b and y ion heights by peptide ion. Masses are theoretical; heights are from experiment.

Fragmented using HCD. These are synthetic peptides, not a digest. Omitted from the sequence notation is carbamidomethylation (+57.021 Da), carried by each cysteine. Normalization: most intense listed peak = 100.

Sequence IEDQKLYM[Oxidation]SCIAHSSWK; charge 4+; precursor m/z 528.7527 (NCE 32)
147.1128 87 y1
243.1339 59 b2
322.6612 30 y5++
333.1921 24 y2
358.1797 18 y6++
359.1712 3 y9+++
414.7218 5 y7++
420.2242 25 y3
494.7371 11 y8++
507.2562 64 y4
519.2523 5 b8++
538.2531 24 y9++
542.9304 6 y13+++
564.9288 3 b14+++
585.6166 8 y14+++
611.7708 30 y10++
614.3144 19 b5
623.9589 31 y15+++
644.3151 66 y5
655.9659 6 b16+++
666.9731 19 y16+++
693.3025 39 y11++
715.3522 100 y6
749.8445 36 y12++
813.8920 26 y13++
828.4363 38 y7
935.4348 6 y15++
988.4669 14 y8
1075.4989 28 y9
1222.5343 4 y10
1385.5977 4 y11

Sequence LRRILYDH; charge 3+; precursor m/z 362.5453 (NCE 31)
156.0768 58 y1
213.6504 14 b3++
270.1924 4 b2
271.1037 14 y2
326.7345 7 b5++
408.2661 11 b6++
408.7218 3 y6++
426.2935 3 b3
434.1670 12 y3
465.7796 100 b7++
547.2511 6 y4

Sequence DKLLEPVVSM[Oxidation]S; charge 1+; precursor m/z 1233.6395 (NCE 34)
244.1292 13 b2
253.0853 11 y2
340.1173 27 y3
357.2133 18 b3
439.1857 18 y4
470.2973 16 b4
538.2542 2 y5
599.3399 44 b5
635.3069 100 y6
696.3926 6 b6
764.3495 5 y7
795.4611 25 b7
894.5295 31 b8
981.5615 8 b9
1118.6125 1 y10
1128.5969 3 b10

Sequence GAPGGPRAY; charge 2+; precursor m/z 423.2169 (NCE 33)
129.0659 3 b2
182.0812 4 y1
359.1876 57 y7++
506.2722 12 y4
563.2936 23 y5
593.3154 1 b7
620.3151 100 y6
717.3679 10 y7

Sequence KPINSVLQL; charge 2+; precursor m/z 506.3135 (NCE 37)
132.1019 34 y1
226.1550 9 b2
260.1605 10 y2
320.1949 2 b6++
339.2391 22 b3
373.2445 2 y3
453.2820 7 b4
540.3140 53 b5
639.3824 100 b6
752.4665 47 b7
880.5251 7 b8

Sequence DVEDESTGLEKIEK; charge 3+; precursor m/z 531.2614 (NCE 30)
147.1128 16 y1
215.1026 46 b2
276.1554 11 y2
344.1452 3 b3
389.2395 7 y3
408.7449 6 y7++
459.2687 11 y8++
502.7848 22 y9++
517.3344 12 y4
567.3060 22 y10++
624.8195 44 y11++
646.3770 14 y5
689.3408 100 y12++
759.4611 7 y6
816.4825 34 y7
917.5302 19 y8
1004.5623 22 y9
1133.6049 5 y10

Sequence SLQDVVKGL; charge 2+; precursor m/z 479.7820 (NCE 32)
132.1019 7 y1
189.1234 16 y2
201.1234 44 b2
258.1812 4 y5++
317.2183 100 y3
329.1819 9 b3
379.7240 6 y7++
416.2867 40 y4
444.2089 11 b4
515.3552 14 y5
630.3821 40 y6
758.4407 32 y7
827.4622 3 b8

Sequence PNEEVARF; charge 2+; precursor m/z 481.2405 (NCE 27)
166.0863 36 y1
212.1030 46 b2
322.1874 7 y2
341.1456 17 b3
393.2245 30 y3
398.7010 11 b7++
470.1881 11 b4
492.2929 39 y4
621.3355 36 y5
750.3781 77 y6
864.4210 100 y7

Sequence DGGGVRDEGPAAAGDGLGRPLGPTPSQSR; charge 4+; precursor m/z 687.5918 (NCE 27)
173.0557 1 b2
230.0771 2 b3
287.0986 1 b4
287.6508 3 y5++
386.1670 1 b5
386.7010 2 y7++
422.1832 2 b9++
470.7096 10 b10++
506.2281 32 b11++
520.2802 1 y10++
541.7467 33 b12++
574.2944 9 y5
577.2653 12 b13++
598.3307 2 y11++
605.7760 2 b14++
626.8415 31 y12++
635.6694 5 y20+++
663.2895 2 b15++
675.3420 1 y6
683.3835 12 y13++
691.8002 3 b16++
711.8942 42 y14++
769.4077 29 y15++
772.3948 1 y7
786.3376 3 b8
788.0668 2 y24+++
797.9185 100 y16++
829.4163 2 y8
833.4370 42 y17++
843.3591 14 b9
859.1039 1 y27+++
868.9556 18 y18++
904.4741 5 y19++
988.4827 1 b22++
1011.4490 10 b11
1039.5531 2 y10
1082.4861 8 b12
1153.5232 1 b13